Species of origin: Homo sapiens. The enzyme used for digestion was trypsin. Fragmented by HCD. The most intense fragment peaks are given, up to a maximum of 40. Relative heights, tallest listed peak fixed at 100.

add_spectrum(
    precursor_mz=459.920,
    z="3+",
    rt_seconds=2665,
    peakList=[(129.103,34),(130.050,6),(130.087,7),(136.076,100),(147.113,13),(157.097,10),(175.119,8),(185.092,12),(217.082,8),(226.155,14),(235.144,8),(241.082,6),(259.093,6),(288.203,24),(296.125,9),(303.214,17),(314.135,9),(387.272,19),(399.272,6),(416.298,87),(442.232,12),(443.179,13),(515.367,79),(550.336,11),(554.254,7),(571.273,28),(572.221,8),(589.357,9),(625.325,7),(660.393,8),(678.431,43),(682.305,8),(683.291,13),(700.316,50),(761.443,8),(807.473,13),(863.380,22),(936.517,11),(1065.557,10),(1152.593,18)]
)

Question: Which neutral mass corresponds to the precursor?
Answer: Mass (neutral) 1376.738 Da, computed as (m/z − 1.00728) × 3.

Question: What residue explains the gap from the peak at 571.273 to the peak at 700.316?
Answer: A gap of 129.043 fits glutamate (E), residue mass 129.043.

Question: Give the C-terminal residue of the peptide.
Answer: Residue: lysine (K).

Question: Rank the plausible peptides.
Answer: KPSEEEYVIRK - 99%

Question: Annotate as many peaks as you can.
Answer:
  147.113 y1 +K
  303.214 y2 +R
  416.298 y3 +I
  515.367 y4 +V
  678.431 y5 +Y
  807.473 y6 +E
  936.517 y7 +E
  1065.557 y8 +E
  1152.593 y9 +S
  625.325 y10^2 +P
  226.155 b2 +KP
  157.097 b3^2 +S
  442.232 b4 +E
  571.273 b5 +E
  700.316 b6 +E
  863.380 b7 +Y
  129.103 y1-18
  130.087 y1-17
  399.272 y3-17
  682.305 b6-18
  683.291 b6-17
  185.092 internal-PS
  217.082 internal-SE
  241.082 internal-EE-18
  259.093 internal-EE
  296.125 internal-PSE-18
  314.135 internal-PSE
  443.179 internal-PSEE
  572.221 internal-PSEEE
  136.076 immonium Y

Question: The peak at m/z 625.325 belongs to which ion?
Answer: At m/z 625.325: y10^2, corresponding to the last 10 residues (PSEEEYVIRK), charge 2+.

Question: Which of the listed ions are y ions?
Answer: y1, y2, y3, y4, y5, y6, y7, y8, y9 and y10.

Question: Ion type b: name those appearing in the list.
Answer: b2, b3, b4, b5, b6 and b7.